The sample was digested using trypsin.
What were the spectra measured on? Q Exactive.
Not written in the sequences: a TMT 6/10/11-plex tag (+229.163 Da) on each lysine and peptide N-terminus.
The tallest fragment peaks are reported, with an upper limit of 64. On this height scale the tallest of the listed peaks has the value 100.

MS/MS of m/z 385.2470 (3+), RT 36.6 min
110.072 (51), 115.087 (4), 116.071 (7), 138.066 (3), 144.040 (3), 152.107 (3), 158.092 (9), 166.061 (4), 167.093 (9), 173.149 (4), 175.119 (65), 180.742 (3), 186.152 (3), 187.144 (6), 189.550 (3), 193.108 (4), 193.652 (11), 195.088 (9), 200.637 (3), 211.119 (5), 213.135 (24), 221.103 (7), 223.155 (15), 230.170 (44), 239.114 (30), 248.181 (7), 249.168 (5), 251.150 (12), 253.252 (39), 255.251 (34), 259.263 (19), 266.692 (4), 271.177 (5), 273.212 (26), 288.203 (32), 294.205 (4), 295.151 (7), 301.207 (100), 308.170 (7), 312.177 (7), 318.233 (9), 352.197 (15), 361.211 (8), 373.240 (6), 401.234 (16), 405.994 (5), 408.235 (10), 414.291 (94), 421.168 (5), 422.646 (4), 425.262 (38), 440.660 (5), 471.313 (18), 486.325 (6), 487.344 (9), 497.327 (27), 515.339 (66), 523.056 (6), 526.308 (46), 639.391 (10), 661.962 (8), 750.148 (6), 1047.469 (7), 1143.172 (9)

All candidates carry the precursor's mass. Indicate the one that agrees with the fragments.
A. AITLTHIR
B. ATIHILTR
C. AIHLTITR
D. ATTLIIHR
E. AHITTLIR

The answer is A. Counting the matched b and y ions gives 9 for A, 4 for B, 3 for C, 5 for D and 3 for E.

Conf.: 0.99
Annotated peaks: 175.119 y1 +R; 288.203 y2 +I; 425.262 y3 +H; 213.135 y3 2+; 526.308 y4 +T; 639.391 y5 +L; 301.207 b1 +A; 414.291 b2 +I; 515.339 b3 +T; 158.092 y1-NH3; 271.177 y2-NH3; 408.235 y3-NH3; 497.327 b3-H2O; 273.212 a1; 487.344 a3; 211.119 int(TH-CO); 221.103 int(TH-H2O); 223.155 int(HI-CO); 239.114 int(TH); 251.150 int(HI); 352.197 int(LTH); 110.072 immonium H; 230.170 whole tag